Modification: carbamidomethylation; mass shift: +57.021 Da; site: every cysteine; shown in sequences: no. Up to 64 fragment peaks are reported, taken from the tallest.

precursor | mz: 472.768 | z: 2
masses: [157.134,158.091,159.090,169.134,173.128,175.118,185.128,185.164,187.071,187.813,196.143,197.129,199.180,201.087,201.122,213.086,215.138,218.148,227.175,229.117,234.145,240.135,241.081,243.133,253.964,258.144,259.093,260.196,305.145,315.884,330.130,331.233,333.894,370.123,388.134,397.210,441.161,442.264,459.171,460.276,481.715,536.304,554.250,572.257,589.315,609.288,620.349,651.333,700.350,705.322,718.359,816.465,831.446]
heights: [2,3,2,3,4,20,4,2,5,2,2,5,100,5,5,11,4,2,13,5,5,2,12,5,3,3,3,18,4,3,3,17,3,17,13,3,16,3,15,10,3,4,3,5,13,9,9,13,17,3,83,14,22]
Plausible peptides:
- LIEEEALK [99%]
Mods: none
Chemical formula: C42H73N9O15
Calculated monoisotopic mass: 943.5226 Da
Matched intensity: 68%
Cleavages seen: 6 of 7
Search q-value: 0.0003
Protein: Ribonuclease E (rne, Q9HZM8)
Organism: Pseudomonas aeruginosa
Interpreted peaks: [(157.13, "int AL-28"), (185.13, "int AL"), (199.18, "a2"), (201.09, "int EA"), (215.14, "int IE-28"), (227.18, "b2"), (241.08, "int EE-18"), (243.13, "int IE"), (259.09, "int EE"), (260.20, "y2"), (330.13, "int EEA"), (331.23, "y3"), (370.12, "int EEE-18"), (388.13, "int EEE"), (442.26, "y4-18"), (459.17, "int EEEA"), (460.28, "y4"), (589.32, "y5"), (700.35, "y6-18"), (718.36, "y6"), (831.45, "y7")]

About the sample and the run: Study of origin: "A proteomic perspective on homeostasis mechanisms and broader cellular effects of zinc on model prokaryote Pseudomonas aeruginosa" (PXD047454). The sample derives from Pseudomonas aeruginosa PAO1. Experimental condition: material: cells; medium: M9 minimal medium; time: 16 h (mid-log phase). enzyme=trypsin. Instrument for these spectra: Q Exactive.